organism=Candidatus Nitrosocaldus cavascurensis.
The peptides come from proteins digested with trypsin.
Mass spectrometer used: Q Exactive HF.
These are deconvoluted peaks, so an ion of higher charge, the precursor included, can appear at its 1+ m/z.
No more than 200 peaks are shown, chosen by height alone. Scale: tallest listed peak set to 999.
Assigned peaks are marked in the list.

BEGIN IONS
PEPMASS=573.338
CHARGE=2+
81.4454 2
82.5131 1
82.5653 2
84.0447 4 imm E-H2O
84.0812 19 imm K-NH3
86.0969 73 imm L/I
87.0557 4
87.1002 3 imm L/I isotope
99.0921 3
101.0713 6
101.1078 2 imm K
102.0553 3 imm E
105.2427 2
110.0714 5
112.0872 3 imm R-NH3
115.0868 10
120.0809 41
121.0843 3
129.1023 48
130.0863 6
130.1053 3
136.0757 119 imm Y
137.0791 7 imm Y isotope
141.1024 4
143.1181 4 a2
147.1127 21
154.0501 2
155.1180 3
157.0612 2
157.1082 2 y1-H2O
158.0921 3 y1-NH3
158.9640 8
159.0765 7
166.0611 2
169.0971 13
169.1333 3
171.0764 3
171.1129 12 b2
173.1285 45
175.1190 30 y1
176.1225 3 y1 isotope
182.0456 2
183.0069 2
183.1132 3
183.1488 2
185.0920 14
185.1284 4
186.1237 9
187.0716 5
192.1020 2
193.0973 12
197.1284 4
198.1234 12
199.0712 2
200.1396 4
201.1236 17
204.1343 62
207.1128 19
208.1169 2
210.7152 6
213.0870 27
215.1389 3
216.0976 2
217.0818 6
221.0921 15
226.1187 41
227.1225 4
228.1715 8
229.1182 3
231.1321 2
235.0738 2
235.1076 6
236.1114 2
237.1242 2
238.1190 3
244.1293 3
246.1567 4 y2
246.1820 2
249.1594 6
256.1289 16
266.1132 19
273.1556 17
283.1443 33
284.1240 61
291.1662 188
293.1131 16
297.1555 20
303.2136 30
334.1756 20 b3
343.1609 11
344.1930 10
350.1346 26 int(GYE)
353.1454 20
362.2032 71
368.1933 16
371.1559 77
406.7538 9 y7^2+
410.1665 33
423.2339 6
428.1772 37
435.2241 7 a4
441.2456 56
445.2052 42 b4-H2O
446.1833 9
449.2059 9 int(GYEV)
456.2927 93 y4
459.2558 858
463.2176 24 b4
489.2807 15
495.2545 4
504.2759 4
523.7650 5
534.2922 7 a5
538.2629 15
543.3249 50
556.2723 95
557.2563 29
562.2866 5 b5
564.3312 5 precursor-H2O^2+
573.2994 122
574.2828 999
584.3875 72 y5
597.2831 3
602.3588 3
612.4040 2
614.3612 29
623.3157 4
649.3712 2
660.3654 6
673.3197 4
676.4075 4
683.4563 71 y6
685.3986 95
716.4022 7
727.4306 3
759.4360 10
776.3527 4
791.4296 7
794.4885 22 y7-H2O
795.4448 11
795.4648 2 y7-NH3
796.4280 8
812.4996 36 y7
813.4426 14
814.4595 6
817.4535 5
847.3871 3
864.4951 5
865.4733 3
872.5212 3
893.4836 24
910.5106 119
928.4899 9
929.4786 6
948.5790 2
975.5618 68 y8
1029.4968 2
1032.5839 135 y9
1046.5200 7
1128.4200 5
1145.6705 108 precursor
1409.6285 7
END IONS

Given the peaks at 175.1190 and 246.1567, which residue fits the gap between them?
The two peaks differ by 71.0377; this matches alanine (A), residue mass 71.0371.

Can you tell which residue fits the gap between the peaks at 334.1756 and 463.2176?
Subtraction gives 129.0420, which matches the residue mass of glutamate (E) (129.0426).

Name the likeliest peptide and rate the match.
IGYEVKPIAR (0.99)